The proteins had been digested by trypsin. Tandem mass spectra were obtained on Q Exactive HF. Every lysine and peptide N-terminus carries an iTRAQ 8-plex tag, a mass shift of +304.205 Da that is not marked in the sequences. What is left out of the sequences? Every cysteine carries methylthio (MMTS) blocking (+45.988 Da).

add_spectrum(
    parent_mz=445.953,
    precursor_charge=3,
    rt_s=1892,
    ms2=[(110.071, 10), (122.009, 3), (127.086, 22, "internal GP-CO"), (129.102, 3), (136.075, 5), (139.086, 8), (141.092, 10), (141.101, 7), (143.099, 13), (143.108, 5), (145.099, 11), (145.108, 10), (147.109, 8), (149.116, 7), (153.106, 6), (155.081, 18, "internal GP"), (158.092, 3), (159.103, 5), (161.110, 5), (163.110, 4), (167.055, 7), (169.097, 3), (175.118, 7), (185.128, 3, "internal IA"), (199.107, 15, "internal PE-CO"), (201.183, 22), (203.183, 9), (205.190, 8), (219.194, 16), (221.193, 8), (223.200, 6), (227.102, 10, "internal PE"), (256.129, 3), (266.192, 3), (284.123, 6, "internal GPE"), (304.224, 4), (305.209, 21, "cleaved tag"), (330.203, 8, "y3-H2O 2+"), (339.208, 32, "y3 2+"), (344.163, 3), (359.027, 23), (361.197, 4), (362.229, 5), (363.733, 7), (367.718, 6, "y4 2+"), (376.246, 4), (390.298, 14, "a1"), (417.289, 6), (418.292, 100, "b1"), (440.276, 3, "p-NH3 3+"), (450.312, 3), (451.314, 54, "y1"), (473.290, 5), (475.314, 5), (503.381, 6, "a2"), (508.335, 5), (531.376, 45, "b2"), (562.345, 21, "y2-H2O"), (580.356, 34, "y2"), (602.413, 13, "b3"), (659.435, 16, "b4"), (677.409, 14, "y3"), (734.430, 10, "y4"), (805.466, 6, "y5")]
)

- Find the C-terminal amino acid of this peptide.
  It is lysine (K).

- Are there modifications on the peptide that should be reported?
  The answer is no.

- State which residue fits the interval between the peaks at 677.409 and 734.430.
  Peak-to-peak difference 57.021; matches glycine (G), residue mass 57.021.

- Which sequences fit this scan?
  IIAGPEK
Confidence: 99%
Other possibilities: none